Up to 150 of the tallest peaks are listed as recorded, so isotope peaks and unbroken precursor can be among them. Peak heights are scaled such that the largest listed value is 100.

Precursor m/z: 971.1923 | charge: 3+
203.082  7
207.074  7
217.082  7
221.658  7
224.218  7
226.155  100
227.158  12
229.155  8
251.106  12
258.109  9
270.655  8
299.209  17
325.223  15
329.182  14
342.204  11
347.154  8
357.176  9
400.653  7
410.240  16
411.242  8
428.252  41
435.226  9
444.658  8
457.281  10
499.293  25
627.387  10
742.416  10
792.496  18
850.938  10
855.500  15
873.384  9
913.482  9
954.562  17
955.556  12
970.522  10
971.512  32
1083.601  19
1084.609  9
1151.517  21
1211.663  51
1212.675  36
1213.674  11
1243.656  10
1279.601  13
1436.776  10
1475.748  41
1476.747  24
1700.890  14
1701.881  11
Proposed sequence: GLKEAKDLVEGAPKPVKTGVAKEEADTM
Assignment confidence: probable, 90%
Precursor mass error: +6.1 ppm; Bond coverage: 13 of 27; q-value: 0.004; Source protein: Multifunctional fusion protein (rplJL, A0A0K2G9H7); Protein positions: 271-298; Termini: one end was not made by the enzyme
Assigned peaks: 217.082 int. DT, 226.155 int. PK, 227.158 int. PK iso1, 251.106 y2, 258.109 int. EGA, 299.209 b3, 325.223 int. KPV, 329.182 int. KEA, 342.204 int. LVE, 357.176 int. VEGA, 410.240 b4-H2O, 411.242 b4-H2O iso1, 428.252 b4, 499.293 b5, 627.387 b6, 742.416 b7, 850.938 y16(2+), 855.500 b8, 954.562 b9, 1083.601 b10, 1084.609 b10 iso1, 1151.517 y11, 1211.663 b12, 1212.675 b12 iso1, 1213.674 b12 iso2, 1279.601 y12, 1475.748 y14, 1476.747 y14 iso1, 1700.890 y16, 1701.881 y16 iso1

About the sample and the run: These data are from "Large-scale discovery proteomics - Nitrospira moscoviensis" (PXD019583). The origin of the sample is Nitrospira moscoviensis. Cleavage enzyme: chymotrypsin. Instrument for these spectra: Q Exactive.